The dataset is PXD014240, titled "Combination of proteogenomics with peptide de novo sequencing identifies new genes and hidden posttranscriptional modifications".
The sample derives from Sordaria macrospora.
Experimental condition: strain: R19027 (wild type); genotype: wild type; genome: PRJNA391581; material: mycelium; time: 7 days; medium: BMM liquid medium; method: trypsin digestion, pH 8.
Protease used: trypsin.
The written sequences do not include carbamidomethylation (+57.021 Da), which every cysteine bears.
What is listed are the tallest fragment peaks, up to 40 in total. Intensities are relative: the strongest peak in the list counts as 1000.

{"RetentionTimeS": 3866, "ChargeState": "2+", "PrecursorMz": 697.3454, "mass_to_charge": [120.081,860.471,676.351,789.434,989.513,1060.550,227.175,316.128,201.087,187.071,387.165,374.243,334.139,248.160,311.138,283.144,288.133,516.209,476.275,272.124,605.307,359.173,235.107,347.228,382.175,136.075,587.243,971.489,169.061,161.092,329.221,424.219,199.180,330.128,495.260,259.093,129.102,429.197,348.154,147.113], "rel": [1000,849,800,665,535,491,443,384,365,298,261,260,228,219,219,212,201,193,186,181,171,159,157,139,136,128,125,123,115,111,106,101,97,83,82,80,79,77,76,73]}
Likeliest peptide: EGFAEAIAEEVTK
Certainty: very high, 99%
PTMs: none; Molecular formula: C61H96N14O23; Mass error: -0.7 ppm; Intensity explained: 77%; Backbone bonds with an ion: 11 of 12; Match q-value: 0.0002; Protein: fumarate hydratase (SMACR_05224, A0A8S8ZTA8); Species: Sordaria macrospora; Neutral mass: 1392.676 Da; Cleavage: one end was not made by the enzyme; Stretches of unproven order: E1-G2
Fragment annotation: imm F = 120.081; y_8+ = 860.471; y_6+ = 676.351; y_7+ = 789.434; y_9+ = 989.513; y_10+ = 1060.550; b_3-H2O+ = 316.128; AE internal = 201.087; b_2+ = 187.071; b_4-H2O+ = 387.165; b_3+ = 334.139; y_2+ = 248.160; b_5-H2O+ = 516.209; y_4+ = 476.275; AEA internal = 272.124; y_5+ = 605.307; y_3+ = 347.228; b_6-H2O+ = 587.243; b_2-H2O+ = 169.061; y_3-H2O+ = 329.221; AEE internal = 330.128; y_9++ = 495.260; EE internal = 259.093; y_1-H2O+ = 129.102; AEEV internal = 429.197; FAE internal = 348.154; y_1+ = 147.113